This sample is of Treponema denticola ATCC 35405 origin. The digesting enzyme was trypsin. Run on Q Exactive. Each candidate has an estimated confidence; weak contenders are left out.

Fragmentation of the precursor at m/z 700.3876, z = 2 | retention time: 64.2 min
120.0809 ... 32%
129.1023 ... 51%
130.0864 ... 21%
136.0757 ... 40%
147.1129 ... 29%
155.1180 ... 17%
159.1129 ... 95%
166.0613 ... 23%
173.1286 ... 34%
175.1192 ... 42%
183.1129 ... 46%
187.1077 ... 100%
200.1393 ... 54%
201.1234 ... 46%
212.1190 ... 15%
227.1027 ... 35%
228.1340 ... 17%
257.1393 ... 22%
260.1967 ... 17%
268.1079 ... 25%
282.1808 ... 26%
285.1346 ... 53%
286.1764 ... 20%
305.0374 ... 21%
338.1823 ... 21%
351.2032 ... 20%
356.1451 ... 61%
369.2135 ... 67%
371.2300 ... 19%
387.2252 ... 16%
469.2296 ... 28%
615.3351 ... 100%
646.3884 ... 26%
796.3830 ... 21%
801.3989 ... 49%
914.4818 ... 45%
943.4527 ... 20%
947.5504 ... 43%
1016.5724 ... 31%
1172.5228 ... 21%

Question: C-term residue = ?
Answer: Residue: lysine (K).

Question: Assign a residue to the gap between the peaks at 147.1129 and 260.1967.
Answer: gap=113.0838; residue=leucine or isoleucine (L/I); residue mass=113.0841

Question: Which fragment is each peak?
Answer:
y1	147.1129
y2	260.1967
y5	615.3351
y7	801.3989
y8	914.4818
b2	187.1077
b3	286.1764
b4	387.2252
y1-H2O	129.1023
y1-NH3	130.0864
y3-H2O	371.2300
b4-H2O	369.2135
a2	159.1129
internal EPE	356.1451
internal PEEL	469.2296

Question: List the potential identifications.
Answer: SVVTVIGEPEELK, 99%

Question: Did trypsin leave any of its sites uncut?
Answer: Count: 0.

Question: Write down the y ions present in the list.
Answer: y1, y2, y5, y7 and y8.

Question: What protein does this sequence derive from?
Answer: glutamate formimidoyltransferase (TDE_0296, Q73QZ7), residues 48 to 60.

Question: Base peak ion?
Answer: That's b2 at m/z 187.1077, in other words the first 2 residues (SV), charge 1+.